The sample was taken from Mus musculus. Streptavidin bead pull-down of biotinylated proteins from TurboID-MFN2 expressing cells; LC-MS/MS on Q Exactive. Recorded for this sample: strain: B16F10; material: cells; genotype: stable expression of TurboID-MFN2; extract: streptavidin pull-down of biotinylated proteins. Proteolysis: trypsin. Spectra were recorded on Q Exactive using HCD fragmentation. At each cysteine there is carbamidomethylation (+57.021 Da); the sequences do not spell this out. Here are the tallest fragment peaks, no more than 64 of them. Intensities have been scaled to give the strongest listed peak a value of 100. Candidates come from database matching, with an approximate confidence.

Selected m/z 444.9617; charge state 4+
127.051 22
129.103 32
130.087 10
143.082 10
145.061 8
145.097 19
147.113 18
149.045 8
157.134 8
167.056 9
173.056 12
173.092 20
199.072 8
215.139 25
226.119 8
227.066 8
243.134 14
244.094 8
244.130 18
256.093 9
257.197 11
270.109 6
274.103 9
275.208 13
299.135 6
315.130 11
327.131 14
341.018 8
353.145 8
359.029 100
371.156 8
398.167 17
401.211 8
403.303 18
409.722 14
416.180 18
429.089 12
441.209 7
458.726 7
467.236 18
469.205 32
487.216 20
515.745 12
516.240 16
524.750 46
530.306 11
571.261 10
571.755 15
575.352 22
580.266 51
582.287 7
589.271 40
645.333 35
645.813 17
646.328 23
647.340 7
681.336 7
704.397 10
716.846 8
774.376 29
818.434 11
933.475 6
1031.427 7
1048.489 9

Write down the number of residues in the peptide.
Number of residues: 17.

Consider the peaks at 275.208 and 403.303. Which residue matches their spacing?
Spacing 128.095 -> lysine (K), residue mass 128.095.

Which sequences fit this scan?
GDTAAALEDDNEGDKKK (confident)

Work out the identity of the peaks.
y1-H2O+ at 129.103 | y1-NH3+ at 130.087 | internal AA at 143.082 | a2+ at 145.061 | internal TA-CO at 145.097 | y1+ at 147.113 | b2+ at 173.056 | internal TA at 173.092 | internal LE-CO at 215.139 | internal LE at 243.134 | internal NE at 244.094 | internal DK at 244.130 | b3-H2O+ at 256.093 | y2-H2O+ at 257.197 | b3+ at 274.103 | y2+ at 275.208 | b4-H2O+ at 327.131 | b5-H2O+ at 398.167 | y7-NH3++ at 401.211 | y3+ at 403.303 | y7++ at 409.722 | b5+ at 416.180 | y8-NH3++ at 458.726 | y8++ at 467.236 | b6-H2O+ at 469.205 | b6+ at 487.216 | y9-H2O++ at 515.745 | y9-NH3++ at 516.240 | y9++ at 524.750 | y5+ at 575.352 | y10-H2O++ at 580.266 | b7-H2O+ at 582.287 | y10++ at 589.271 | y11++ at 645.813 | y12++ at 681.336 | y6+ at 704.397 | y13++ at 716.846 | y7+ at 818.434 | y9+ at 1048.489

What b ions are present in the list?
b2, b3, b5 and b6.

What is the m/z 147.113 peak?
m/z 147.113 is identified as y1+, representing the last residue (K), charge 1+.

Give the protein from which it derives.
Eukaryotic translation initiation factor 5B (Eif5b, Q05D44), residues 298 to 314.

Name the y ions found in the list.
y1, y2, y3, y5, y6, y7, y8, y9, y10, y11, y12 and y13.